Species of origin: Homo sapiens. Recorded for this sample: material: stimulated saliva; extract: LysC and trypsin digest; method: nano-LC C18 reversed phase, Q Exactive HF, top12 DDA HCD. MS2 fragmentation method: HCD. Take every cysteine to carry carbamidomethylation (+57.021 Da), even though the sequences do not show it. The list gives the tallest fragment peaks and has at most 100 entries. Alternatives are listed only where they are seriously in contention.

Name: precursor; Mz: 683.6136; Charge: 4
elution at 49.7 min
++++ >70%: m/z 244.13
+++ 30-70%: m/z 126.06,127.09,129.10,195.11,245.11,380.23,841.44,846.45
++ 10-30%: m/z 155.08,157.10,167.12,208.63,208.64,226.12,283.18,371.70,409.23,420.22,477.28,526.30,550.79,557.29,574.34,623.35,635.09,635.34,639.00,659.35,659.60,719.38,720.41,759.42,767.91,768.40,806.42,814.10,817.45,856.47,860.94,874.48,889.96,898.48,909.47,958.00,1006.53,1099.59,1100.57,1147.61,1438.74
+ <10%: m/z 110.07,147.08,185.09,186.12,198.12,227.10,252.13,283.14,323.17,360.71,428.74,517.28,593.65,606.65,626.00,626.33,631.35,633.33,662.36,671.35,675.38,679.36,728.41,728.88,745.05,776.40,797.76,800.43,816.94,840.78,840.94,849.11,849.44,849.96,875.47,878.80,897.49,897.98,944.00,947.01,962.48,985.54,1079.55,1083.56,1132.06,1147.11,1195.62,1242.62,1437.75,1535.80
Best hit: PPPGQPKN[Deamidated]GGQPPPGQPKGPPPPPGQPK (55%); or PPPGQPKNGGQ[Deamidated]PPPGQPKGPPPPPGQPK (15%); or PPPGQPKNGGQPPPGQ[Deamidated]PKGPPPPPGQPK (10%); or PPPGQ[Deamidated]PKNGGQPPPGQPKGPPPPPGQPK (5%)
Precursor neutral mass: 2730.425 Da
Annotation under the best match: y1-H2O = 129.10, a2 = 167.12, b2 = 195.11, int PPG = 252.13, int PGQ = 283.14, int PKG = 283.18, int QPP = 323.17, y7(2+) = 360.71, int PKGP = 380.23, y8(2+) = 409.23, int QPPP = 420.22, int PKGPP = 477.28, y5 = 526.30, int PKGPPP = 574.34, b19(3+) = 606.65, y6 = 623.35, y26(4+) = 635.09, y26(4+) 13C = 635.34, b20(3+) = 639.00, y27(4+) = 659.35, y27(4+) 13C = 659.60, b21(3+) = 671.35, prec-NH3(4+) = 679.36, y7 = 720.41, b24(3+) = 768.40, y8-NH3 = 800.43, y25(3+) = 814.10, y8 = 817.45, y26(3+) = 846.45, y27(3+) = 878.80, y9-NH3 = 897.49, b19(2+) = 909.47, b20(2+) = 958.00, b21(2+) = 1006.53